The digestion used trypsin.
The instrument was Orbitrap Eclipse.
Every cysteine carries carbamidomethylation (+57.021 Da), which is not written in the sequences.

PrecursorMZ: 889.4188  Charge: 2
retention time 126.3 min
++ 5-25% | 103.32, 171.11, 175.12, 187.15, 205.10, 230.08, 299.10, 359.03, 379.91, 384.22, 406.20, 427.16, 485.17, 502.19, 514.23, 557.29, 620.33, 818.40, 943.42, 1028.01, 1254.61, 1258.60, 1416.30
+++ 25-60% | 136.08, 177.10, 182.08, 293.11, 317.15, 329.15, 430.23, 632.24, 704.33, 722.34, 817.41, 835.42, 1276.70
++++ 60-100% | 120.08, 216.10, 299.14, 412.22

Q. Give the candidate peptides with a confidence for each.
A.
  SQTIYEIIDNSQGFY, 0.99

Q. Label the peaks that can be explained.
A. 182.08: y1, 329.15: y2, 514.23: y4, 943.42: y8, 216.10: b2, 317.15: b3, 430.23: b4, 722.34: b6, 835.42: b7, 299.14: b3-H2O, 412.22: b4-H2O, 704.33: b6-H2O, 817.41: b7-H2O, 818.40: b7-NH3, 177.10: internal-GF-CO, 205.10: internal-GF, 230.08: internal-DN, 293.11: internal-YE, 406.20: internal-IYE, 120.08: imm(F), 136.08: imm(Y)